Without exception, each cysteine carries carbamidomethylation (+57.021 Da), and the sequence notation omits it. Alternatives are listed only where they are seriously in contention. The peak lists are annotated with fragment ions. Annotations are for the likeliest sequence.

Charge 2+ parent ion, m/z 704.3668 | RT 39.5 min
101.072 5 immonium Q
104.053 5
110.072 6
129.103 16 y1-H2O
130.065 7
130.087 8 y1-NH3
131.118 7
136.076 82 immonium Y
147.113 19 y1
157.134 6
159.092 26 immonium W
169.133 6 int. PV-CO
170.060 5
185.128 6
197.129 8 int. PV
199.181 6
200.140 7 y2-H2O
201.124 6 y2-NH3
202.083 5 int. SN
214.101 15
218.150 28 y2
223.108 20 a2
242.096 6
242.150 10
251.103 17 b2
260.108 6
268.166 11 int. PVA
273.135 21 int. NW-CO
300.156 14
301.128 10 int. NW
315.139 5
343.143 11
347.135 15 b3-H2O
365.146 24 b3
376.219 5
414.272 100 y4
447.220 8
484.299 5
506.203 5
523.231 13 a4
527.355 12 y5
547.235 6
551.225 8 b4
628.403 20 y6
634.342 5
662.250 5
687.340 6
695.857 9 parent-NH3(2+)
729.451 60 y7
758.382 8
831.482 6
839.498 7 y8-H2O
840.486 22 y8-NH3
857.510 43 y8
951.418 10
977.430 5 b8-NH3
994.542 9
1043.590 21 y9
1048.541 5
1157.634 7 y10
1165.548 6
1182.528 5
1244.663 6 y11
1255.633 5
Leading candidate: YSNWQTTLPVAK
Assignment confidence: 99%
Could also be: none
PTMs: none
Error: -0.3 ppm
Bonds covered: 10 of 11
Taxon: Photorhabdus laumondii
Precursor neutral mass: 1406.719 Da
Residues the ladder does not order: P9-V10

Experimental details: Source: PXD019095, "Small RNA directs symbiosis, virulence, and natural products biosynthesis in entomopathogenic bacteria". Taxonomy: Photorhabdus laumondii. The study examines how the Hfq-dependent small RNA ArcZ controls specialized metabolite production in entomopathogenic bacteria by base-pairing with the mRNA of the repressor HexA. Label-free proteomics of bacterial cell pellets was used alongside transcriptomics to describe the regulon. Enzymatic digestion was performed using trypsin. Spectra from Q Exactive.